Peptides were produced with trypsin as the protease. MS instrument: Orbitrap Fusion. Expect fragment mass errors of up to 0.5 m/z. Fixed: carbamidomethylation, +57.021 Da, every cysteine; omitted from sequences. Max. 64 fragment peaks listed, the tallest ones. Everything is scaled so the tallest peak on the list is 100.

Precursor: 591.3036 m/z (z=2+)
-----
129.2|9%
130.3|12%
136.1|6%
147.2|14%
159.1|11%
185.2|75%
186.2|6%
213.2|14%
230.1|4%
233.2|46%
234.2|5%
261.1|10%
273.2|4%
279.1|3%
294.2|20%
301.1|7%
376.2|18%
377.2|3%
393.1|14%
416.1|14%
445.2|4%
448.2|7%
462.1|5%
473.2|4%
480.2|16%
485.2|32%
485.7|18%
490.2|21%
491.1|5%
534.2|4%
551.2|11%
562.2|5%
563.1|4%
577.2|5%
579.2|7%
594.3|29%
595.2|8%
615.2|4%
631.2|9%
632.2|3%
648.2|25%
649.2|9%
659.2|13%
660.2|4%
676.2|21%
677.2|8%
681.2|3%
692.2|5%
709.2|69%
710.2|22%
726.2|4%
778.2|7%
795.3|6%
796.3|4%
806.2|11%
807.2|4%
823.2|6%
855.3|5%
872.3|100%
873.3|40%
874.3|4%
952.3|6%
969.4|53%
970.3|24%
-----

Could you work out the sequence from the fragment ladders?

Precursor m/z 591.3036 at 2+ works out to 1180.593 Da neutral mass.

Starting from water plus a proton (19.018), the y series reads from the C-terminus:
y1 147.2: +128.2 = K/Q
y2 294.2: +147.0 = F
y3 480.2: +186.0 = W
y4 594.3: +114.1 = N
y5 709.2: +114.9 = D
y6 872.3: +163.1 = Y
y7 969.4: +97.1 = P
From the end of the y ladder to the whole peptide (MH+): 212.2 = a gap that could be D + P, or L/I + V

Starting from a proton (1.007), the b series reads from the N-terminus:
b2 213.2: +212.2 = a gap that could be D + P, or L/I + V
b4 473.2: +260.0 = a gap that could be E + M, or F + L/I, or L/I + M(+15.99), or P + Y

Together the steps give [gap 212.2]PYDNWF(K/Q), with each open stretch written as its mass.

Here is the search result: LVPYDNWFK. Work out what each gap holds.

212.2 Da is LV, whose residues add up to 212.152.
Peptide mass: 1180.592 Da (calculated).

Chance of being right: 99%
Labelled peaks: [(147.2, "y1 +K"), (294.2, "y2 +F"), (480.2, "y3 +W"), (594.3, "y4 +N"), (709.2, "y5 +D"), (872.3, "y6 +Y"), (969.4, "y7 +P"), (485.2, "y7 2+"), (213.2, "b2 +LV"), (473.2, "b4 +PY"), (129.2, "y1-H2O"), (462.1, "y3-H2O"), (577.2, "y4-NH3"), (692.2, "y5-NH3"), (855.3, "y6-NH3"), (952.3, "y7-NH3"), (185.2, "a2"), (136.1, "imm. Y"), (159.1, "imm. W"), (595.2, "y4 M+1"), (710.2, "y5 M+1"), (873.3, "y6 M+1"), (970.3, "y7 M+1")]